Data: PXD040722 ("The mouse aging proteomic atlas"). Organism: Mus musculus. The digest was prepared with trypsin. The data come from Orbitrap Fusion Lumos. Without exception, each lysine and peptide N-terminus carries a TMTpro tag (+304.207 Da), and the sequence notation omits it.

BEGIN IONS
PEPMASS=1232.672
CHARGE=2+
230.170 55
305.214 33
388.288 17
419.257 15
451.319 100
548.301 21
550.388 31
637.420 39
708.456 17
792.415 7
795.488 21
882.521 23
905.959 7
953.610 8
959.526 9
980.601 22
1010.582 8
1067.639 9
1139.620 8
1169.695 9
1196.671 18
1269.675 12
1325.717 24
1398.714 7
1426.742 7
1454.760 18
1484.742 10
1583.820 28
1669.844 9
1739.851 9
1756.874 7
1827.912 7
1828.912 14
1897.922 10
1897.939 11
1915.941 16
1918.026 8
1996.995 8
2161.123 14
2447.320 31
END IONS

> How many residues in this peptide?
The peptide has 14 residues.

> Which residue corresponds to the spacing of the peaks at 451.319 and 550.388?
The residue mass of valine (V) is 99.068, which matches the gap of 99.069.

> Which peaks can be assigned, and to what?
451.319 y1+ +K; 550.388 y2+ +V; 637.420 y3+ +S; 708.456 y4+ +A; 795.488 y5+ +S; 882.521 y6+ +S; 1010.582 y7+ +Q; 1139.620 y8+ +E; 1484.742 y11+ +SEE; 419.257 b1+ +N; 548.301 b2+ +E; 980.601 b3+ +K; 1067.639 b4+ +S; 1196.671 b5+ +E; 1325.717 b6+ +E; 1454.760 b7+ +E; 1669.844 b9+ +QS; 1756.874 b10+ +S; 1827.912 b11+ +A; 1739.851 b10-NH3+; 1897.922 b12-NH3+; 1996.995 b13-NH3+; 305.214 intact tag; 1828.912 b11+ M+1

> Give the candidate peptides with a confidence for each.
NEKSEEEQSSASVK
P(correct): 99%
Competing matches: none in contention

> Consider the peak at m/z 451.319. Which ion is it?
m/z 451.319 is assigned as y1+, that is, the last residue (K), charge 1+.

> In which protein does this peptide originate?
Heterogeneous nuclear ribonucleoproteins C1/C2 (Hnrnpc, Q9Z204), residues 238 to 251.

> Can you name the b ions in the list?
b1, b2, b3, b4, b5, b6, b7, b9, b10 and b11.